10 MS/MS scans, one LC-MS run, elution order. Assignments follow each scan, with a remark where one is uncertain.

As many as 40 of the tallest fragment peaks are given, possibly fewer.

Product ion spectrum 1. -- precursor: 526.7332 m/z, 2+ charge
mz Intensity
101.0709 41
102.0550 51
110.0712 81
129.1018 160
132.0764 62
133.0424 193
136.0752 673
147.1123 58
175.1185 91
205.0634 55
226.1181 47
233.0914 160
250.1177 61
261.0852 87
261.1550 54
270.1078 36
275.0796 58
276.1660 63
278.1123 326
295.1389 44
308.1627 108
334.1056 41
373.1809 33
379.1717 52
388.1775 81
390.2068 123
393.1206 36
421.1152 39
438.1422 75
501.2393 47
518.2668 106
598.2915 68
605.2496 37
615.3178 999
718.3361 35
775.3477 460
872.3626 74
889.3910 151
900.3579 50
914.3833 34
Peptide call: YNC(cam)PQNTR, probability 99%
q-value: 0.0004; From protein: Uncharacterized protein LOC116297541 (LOC116297541, A0A6P8I287); Protein positions: 58-65
Fragment assignments: 175.1185 -> y1; 276.1660 -> y2; 390.2068 -> y3; 518.2668 -> y4; 615.3178 -> y5; 308.1627 -> y5^2+; 775.3477 -> y6; 388.1775 -> y6^2+; 889.3910 -> y7; 278.1123 -> b2; 438.1422 -> b3; 373.1809 -> y3-NH3; 501.2393 -> y4-NH3; 598.2915 -> y5-NH3; 379.1717 -> y6-H2O^2+; 872.3626 -> y7-NH3; 261.0852 -> b2-NH3; 421.1152 -> b3-NH3; 250.1177 -> a2; 226.1181 -> PQ internal; 275.0796 -> NC(cam) internal; 101.0709 -> immonium Q; 133.0424 -> immonium C(cam); 136.0752 -> immonium Y

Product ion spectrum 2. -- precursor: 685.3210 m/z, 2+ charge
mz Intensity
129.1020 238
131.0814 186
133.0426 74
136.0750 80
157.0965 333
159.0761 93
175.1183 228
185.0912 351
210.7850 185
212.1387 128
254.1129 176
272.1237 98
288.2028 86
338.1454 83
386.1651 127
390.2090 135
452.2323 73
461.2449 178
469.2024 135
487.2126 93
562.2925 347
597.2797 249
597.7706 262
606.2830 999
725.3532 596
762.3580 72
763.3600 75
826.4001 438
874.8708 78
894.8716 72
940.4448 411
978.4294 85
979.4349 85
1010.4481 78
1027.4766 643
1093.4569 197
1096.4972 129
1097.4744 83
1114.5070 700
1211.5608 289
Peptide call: SAPSSNTYTASQR, probability 99%
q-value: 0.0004; From protein: Uncharacterized protein LOC116303434 isoform X1 (LOC116303434, A0A6P8IP60); Protein positions: 85-97
Fragment assignments: 175.1183 -> y1; 390.2090 -> y3; 461.2449 -> y4; 562.2925 -> y5; 725.3532 -> y6; 826.4001 -> y7; 940.4448 -> y8; 1027.4766 -> y9; 1114.5070 -> y10; 1211.5608 -> y11; 606.2830 -> y11^2+; 159.0761 -> b2; 1010.4481 -> y9-NH3; 1096.4972 -> y10-H2O; 1097.4744 -> y10-NH3; 597.2797 -> y11-H2O^2+; 597.7706 -> y11-NH3^2+; 131.0814 -> a2; 157.0965 -> PS-CO internal; 185.0912 -> PS internal; 254.1129 -> PSS-H2O internal; 272.1237 -> PSS internal; 386.1651 -> PSSN internal; 487.2126 -> PSSNT internal; 136.0750 -> immonium Y

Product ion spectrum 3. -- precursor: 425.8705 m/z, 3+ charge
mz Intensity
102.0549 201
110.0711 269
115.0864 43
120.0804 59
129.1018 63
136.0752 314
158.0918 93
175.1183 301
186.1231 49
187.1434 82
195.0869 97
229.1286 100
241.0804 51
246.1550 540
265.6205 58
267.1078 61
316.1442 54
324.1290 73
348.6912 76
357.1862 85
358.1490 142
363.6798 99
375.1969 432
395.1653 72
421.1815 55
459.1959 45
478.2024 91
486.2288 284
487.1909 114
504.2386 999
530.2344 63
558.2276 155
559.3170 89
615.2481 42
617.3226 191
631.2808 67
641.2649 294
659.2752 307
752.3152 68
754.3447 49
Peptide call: unassigned

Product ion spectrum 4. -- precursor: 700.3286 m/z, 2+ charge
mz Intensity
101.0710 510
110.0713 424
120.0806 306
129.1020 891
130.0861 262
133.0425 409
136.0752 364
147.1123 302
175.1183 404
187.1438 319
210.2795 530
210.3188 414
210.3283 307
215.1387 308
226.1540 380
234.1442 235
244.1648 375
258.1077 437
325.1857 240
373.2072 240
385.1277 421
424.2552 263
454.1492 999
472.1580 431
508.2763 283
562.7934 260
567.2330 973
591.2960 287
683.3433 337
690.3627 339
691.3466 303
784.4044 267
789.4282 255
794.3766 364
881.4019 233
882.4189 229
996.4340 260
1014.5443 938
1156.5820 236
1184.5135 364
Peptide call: ITSTDSSAFEANR as its M+1 isotope, probability 90%
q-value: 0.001; From protein: Uncharacterized protein LOC116308063 (LOC116308063, A0A6P8J921); Protein positions: 2364-2376
Fragment assignments: 175.1183 -> y1; 794.3766 -> y7; 881.4019 -> y8; 996.4340 -> y9; 1184.5135 -> y11; 215.1387 -> b2; 187.1438 -> a2; 120.0806 -> immonium F

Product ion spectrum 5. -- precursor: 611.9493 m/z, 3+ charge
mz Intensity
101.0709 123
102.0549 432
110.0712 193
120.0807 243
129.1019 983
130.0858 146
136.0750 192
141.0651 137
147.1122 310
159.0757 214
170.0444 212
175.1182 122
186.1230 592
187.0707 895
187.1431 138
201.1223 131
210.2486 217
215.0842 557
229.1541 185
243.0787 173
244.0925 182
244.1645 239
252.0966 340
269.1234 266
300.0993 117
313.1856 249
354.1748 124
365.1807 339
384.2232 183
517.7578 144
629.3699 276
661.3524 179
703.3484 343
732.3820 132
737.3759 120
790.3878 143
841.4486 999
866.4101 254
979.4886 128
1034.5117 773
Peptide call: C(pyrocam)VGEGEGKPFEGTQVEK, probability 40%; alternatively another sequence or form, probability 60%
Fragment assignments: 147.1122 -> y1; 661.3524 -> y6; 790.3878 -> y7; 1034.5117 -> y9; 517.7578 -> y9^2+; 703.3484 -> y13^2+; 243.0787 -> b2; 300.0993 -> b3; 129.1019 -> y1-H2O; 130.0858 -> y1-NH3; 215.0842 -> a2; 244.0925 -> GEG internal; 101.0709 -> immonium Q; 102.0549 -> immonium E; 120.0807 -> immonium F

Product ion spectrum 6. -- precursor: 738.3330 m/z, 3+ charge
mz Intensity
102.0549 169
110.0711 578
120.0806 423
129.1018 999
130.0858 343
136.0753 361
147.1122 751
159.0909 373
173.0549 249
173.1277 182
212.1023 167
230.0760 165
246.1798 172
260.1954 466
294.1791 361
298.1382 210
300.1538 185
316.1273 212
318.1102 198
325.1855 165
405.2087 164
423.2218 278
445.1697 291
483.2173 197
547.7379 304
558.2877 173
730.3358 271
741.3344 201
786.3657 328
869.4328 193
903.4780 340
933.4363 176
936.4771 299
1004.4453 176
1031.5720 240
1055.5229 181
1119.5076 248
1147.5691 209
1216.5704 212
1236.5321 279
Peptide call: DGDDKPIHSEWFTM(ox)EYVK, probability 90%
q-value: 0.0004
Fragment assignments: 147.1122 -> y1; 246.1798 -> y2; 786.3657 -> y6; 933.4363 -> y7; 1119.5076 -> y8; 173.0549 -> b2; 741.3344 -> b7; 483.2173 -> b9^2+; 547.7379 -> b10^2+; 129.1018 -> y1-H2O; 130.0858 -> y1-NH3; 869.4328 -> y7-CH4SO; 316.1273 -> EW internal; 102.0549 -> immonium E; 110.0711 -> immonium H; 120.0806 -> immonium F; 136.0753 -> immonium Y; 159.0909 -> immonium W

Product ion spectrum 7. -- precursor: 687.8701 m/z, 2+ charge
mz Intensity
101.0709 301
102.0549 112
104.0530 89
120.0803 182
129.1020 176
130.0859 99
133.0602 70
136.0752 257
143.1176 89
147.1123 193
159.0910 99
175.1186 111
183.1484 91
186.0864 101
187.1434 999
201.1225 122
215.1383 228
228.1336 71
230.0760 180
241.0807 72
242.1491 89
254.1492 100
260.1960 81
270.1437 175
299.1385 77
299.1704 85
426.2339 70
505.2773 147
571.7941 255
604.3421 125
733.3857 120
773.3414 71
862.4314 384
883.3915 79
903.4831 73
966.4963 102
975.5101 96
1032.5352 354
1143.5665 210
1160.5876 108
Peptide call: TIQGIEEVNMIK, probability 99%
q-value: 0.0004; From protein: Transcription factor BTF3 (LOC116303855, A0A6P8ISQ4); Protein positions: 50-61
Fragment assignments: 147.1123 -> y1; 260.1960 -> y2; 505.2773 -> y4; 604.3421 -> y5; 733.3857 -> y6; 862.4314 -> y7; 975.5101 -> y8; 1032.5352 -> y9; 1160.5876 -> y10; 215.1383 -> b2; 129.1020 -> y1-H2O; 130.0859 -> y1-NH3; 1143.5665 -> y10-NH3; 571.7941 -> y10-H2O^2+; 966.4963 -> b9-H2O; 187.1434 -> a2; 186.0864 -> QG internal; 242.1491 -> IQ internal; 299.1704 -> IQG internal; 101.0709 -> immonium Q; 102.0549 -> immonium E; 104.0530 -> immonium M

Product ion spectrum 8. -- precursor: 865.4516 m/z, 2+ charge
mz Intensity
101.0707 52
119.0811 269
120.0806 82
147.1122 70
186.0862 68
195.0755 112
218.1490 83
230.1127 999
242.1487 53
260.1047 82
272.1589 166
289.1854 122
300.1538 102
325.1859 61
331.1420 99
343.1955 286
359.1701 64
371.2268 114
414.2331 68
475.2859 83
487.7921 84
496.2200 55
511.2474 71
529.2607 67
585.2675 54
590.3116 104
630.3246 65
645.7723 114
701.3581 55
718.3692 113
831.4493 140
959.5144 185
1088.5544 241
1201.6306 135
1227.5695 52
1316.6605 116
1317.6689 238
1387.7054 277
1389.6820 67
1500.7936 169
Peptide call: TQLADVE(me)QLQDSVAAK, probability 35%; alternatively another sequence or form, probability 65%
Fragment assignments: 147.1122 -> y1; 218.1490 -> y2; 289.1854 -> y3; 475.2859 -> y5; 590.3116 -> y6; 718.3692 -> y7; 831.4493 -> y8; 959.5144 -> y9; 1201.6306 -> y11; 1316.6605 -> y12; 1387.7054 -> y13; 1500.7936 -> y14; 230.1127 -> b2; 343.1955 -> b3; 414.2331 -> b4; 529.2607 -> b5; 272.1589 -> y3-NH3; 371.2268 -> y4-NH3; 325.1859 -> b3-H2O; 511.2474 -> b5-H2O; 242.1487 -> QL internal; 300.1538 -> LAD internal; 101.0707 -> immonium Q

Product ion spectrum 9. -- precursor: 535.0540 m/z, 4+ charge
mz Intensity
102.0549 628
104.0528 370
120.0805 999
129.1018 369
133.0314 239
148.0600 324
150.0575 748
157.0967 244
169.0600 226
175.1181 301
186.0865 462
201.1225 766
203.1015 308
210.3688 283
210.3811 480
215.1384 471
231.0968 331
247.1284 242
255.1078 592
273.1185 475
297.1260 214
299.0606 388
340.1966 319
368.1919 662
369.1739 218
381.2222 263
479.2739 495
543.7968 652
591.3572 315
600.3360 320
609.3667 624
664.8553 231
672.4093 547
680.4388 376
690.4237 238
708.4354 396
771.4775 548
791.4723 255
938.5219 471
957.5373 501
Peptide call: unidentified

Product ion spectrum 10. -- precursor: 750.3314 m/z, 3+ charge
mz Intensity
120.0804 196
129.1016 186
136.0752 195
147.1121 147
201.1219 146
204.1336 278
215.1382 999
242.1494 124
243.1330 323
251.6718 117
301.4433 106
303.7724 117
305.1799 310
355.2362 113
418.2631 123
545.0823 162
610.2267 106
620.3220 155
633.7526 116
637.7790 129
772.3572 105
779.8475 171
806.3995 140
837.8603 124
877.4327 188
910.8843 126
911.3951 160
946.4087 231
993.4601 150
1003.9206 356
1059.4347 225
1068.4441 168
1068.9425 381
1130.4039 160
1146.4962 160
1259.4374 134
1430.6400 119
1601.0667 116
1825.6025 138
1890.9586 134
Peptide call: IEDAFDQDHWDAWSDLTGK, probability 99%
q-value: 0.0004; From protein: Enolase (LOC116297526, A0A6P8I1G4); Protein positions: 339-357
Fragment assignments: 147.1121 -> y1; 204.1336 -> y2; 305.1799 -> y3; 418.2631 -> y4; 620.3220 -> y6; 806.3995 -> y7; 877.4327 -> y8; 1430.6400 -> y12; 779.8475 -> y13^2+; 910.8843 -> y15^2+; 946.4087 -> y16^2+; 1003.9206 -> y17^2+; 1068.4441 -> y18^2+; 243.1330 -> b2; 129.1016 -> y1-H2O; 201.1219 -> y4-NH3^2+; 1059.4347 -> y18-H2O^2+; 215.1382 -> a2; 120.0804 -> immonium F; 1068.9425 -> y18^2+ isotope

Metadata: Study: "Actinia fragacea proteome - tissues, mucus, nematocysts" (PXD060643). Taxonomy: Actinia fragacea. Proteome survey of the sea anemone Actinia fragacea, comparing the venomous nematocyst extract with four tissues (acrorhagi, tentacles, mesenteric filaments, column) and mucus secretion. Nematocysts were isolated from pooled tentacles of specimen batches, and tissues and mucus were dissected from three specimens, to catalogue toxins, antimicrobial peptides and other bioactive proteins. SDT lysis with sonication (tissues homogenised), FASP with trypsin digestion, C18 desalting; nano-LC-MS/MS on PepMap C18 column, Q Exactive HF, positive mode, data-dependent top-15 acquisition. Conditions of this sample: extract: SDT buffer protein extract, trypsin digest. Digestion was done with trypsin. Recorded on Q Exactive HF.